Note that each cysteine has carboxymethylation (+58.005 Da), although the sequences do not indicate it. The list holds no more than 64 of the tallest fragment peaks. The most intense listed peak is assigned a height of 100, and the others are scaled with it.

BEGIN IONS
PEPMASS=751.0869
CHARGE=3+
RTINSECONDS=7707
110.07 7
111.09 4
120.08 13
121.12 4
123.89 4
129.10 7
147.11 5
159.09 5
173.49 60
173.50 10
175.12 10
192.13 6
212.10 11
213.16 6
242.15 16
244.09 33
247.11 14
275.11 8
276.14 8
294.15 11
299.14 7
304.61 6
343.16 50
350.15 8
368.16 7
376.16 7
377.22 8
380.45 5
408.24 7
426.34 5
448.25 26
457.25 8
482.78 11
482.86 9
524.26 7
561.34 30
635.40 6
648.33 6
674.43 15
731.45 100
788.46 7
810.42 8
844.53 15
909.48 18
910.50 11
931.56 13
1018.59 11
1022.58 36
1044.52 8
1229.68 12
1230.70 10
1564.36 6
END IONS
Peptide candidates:
- LCTLALHVLPNSSIGILATTR [secure]
Theoretical neutral mass: 2250.2406 Da; Precursor mass error: -0.8 ppm; Explained intensity: 50%; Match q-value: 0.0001; Protein match: Nucleolar complex protein 3 homolog (NOC3L, Q8WTT2); Protein's organism: Homo sapiens; Neutral mass: 2250.239 Da
Annotated peaks:
  110.07 imm(H)
  175.12 y1
  212.10 int PN
  213.16 int VL
  247.11 a2
  275.11 b2
  299.14 int PNS
  376.16 b3
  377.22 y3
  448.25 y4
  561.34 y5
  674.43 y6
  731.45 y7
  810.42 b7
  844.53 y8
  909.48 b8
  931.56 y9
  1018.59 y10
  1022.58 b9
  1229.68 y12

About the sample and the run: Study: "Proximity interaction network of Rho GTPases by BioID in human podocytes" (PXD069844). The sample comes from Homo sapiens. Conditions of this sample: material: immortalized podocytes, streptavidin pulldown; treatment: BioID bait Cdc42; genotype: wild type. The digest was prepared with trypsin. Analysis was carried out on Orbitrap Fusion.